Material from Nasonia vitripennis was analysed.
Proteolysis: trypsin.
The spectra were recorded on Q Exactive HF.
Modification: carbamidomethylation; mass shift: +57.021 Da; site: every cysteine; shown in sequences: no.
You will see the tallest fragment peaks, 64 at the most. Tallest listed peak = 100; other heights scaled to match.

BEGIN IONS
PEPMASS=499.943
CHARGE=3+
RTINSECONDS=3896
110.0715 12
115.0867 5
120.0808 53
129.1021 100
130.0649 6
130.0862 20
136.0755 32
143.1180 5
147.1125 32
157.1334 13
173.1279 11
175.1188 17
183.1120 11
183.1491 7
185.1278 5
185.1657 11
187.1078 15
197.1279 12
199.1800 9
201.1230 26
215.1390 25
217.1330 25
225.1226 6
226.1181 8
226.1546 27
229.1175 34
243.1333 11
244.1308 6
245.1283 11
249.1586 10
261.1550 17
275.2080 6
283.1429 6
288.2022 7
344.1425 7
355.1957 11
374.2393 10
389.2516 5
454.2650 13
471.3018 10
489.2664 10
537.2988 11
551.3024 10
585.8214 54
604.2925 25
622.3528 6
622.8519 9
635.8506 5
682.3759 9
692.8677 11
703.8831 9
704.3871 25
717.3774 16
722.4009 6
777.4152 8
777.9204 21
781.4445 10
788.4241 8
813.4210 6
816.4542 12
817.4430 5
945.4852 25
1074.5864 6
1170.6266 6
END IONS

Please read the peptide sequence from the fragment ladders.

The uncharged mass of the precursor at m/z 499.943 (3+) is 1496.807 Da.

Take water plus a proton (19.018) as the start and read the y series from the C-terminus:
y1 147.1125: +128.0947 = K
y2 261.1550: +114.0425 = N
y3 374.2393: +113.0843 = L/I
y4 489.2664: +115.0271 = D
y5 604.2925: +115.0261 = D
y6 717.3774: +113.0849 = L/I
y8 945.4852: +228.1078 = a gap, perhaps D + L/I, or E + V, or M + P
y10 1170.6266: +225.1414 = a gap, perhaps K + P
Delta (MH+ - last y): 327.19 = an unresolved gap

Starting from a proton (1.007), the b series reads from the N-terminus:
b2 229.1175: +228.1102 = a gap, perhaps D + L/I, or E + V, or M + P
b 682.3759: +453.2584 = an unresolved gap
b 781.4445: +99.0686 = V

Across the two ladders, b 229.1175 to the complement of y 1170.6266: 99.08 = V
Across the two ladders, b 682.3759 to the complement of y 945.4852: 129.04 = E

These steps get as far as [228.1102]V[225.1414]EVLDDLNK, leaving the gaps open. L is written for L/I.

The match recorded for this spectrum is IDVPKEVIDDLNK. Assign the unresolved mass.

ID accounts for the 228.1102 gap (calc. 228.111).
PK accounts for the 225.1414 gap (calc. 225.148).
Its calculated mass is 1496.809 Da, and the precursor gives 1496.807.

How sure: confident, 99%
Assignments: y1-H2O (129.1021), y1-NH3 (130.0862), y1 (147.1125), a2 (201.1230), b2 (229.1175), y2-NH3 (244.1308), y2 (261.1550), internal-IDD (344.1425), internal-PKE (355.1957), y3 (374.2393), internal-VPKE (454.2650), y4 (489.2664), y9^2 (537.2988), y10^2 (585.8214), y5 (604.2925), b6 (682.3759), y12^2 (692.8677), y6 (717.3774), b7 (781.4445), y8 (945.4852), y10 (1170.6266)